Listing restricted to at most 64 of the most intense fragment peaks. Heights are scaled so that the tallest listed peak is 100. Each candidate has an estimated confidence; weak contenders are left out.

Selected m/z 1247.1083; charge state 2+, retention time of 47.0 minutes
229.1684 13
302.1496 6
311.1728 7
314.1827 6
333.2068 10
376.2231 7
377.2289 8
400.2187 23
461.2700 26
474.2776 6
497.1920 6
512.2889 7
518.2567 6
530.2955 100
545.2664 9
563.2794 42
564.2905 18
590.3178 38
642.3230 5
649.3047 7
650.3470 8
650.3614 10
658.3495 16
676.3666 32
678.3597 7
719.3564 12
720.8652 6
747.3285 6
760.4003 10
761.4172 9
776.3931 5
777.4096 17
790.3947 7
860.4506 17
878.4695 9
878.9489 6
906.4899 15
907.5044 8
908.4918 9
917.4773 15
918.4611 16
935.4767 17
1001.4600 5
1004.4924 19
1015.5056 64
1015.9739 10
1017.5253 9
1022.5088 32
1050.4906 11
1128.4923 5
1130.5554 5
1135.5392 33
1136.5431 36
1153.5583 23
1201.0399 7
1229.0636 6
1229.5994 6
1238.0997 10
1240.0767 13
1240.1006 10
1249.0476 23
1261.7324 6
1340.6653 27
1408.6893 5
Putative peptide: NTIAYITTGSMPDLPQAEEQVSK - 0.99
Matched intensity: 59%; Cleavages seen: 15 of 22; Precursor neutral mass: 2492.202 Da; Residues the ladder does not order: N1-A4, P12-L14, V21-K23
Peaks accounted for: 311.17 [b3-H2O] | 333.21 [y3] | 400.22 [b4] | 461.27 [y4] | 545.27 [b5-H2O] | 563.28 [b5] | 590.32 [y5] | 658.35 [b6-H2O] | 676.37 [b6] | 719.36 [y6] | 760.40 [b7-NH3] | 777.41 [b7] | 790.39 [y7] | 860.45 [b8-H2O] | 878.47 [b8] | 917.48 [b9-H2O] | 918.46 [y8] | 935.48 [b9] | 1004.49 [b10-H2O] | 1015.51 [y9] | 1022.51 [b10] | 1130.56 [y21-H2O^2] | 1135.54 [b11-H2O] | 1136.54 [b11-NH3] | 1153.56 [b11] | 1238.10 [precursor-H2O^2] | 1340.67 [y12]

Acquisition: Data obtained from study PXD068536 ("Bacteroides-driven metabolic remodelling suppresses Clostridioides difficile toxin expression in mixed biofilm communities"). Sample source (organism): Phocaeicola dorei CL02T00C15. Conditions of this sample: strain: CL02T00C15; medium: SAB+ broth. Peptides were generated by digestion with trypsin. The instrument used was timsTOF Pro.